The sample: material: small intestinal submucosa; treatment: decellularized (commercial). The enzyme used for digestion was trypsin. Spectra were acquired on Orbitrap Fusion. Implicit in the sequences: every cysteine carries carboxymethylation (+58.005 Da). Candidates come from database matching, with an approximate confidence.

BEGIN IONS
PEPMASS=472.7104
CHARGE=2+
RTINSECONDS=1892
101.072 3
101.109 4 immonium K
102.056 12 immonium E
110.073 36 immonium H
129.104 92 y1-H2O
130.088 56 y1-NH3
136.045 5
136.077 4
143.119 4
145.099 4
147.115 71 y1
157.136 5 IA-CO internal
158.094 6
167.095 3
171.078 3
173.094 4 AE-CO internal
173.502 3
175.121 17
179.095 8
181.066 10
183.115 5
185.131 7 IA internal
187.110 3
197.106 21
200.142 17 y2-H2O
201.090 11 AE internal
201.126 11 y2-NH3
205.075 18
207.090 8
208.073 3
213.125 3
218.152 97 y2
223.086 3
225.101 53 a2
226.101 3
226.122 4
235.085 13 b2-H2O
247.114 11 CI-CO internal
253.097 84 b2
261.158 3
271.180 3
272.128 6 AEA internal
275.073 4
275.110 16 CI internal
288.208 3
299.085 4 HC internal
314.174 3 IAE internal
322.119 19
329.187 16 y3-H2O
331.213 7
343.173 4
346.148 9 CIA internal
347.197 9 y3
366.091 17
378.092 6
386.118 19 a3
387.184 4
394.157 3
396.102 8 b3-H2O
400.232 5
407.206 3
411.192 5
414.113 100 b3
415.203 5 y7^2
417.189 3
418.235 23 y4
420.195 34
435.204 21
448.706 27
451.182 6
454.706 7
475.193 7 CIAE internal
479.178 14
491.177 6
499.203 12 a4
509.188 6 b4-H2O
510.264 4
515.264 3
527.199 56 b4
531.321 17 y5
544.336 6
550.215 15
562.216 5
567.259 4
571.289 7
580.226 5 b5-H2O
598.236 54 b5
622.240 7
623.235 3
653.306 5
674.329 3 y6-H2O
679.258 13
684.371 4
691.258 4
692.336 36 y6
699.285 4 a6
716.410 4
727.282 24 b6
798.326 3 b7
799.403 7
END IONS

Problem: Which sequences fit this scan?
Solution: [Formyl]-SHCIAEAK [fairly high]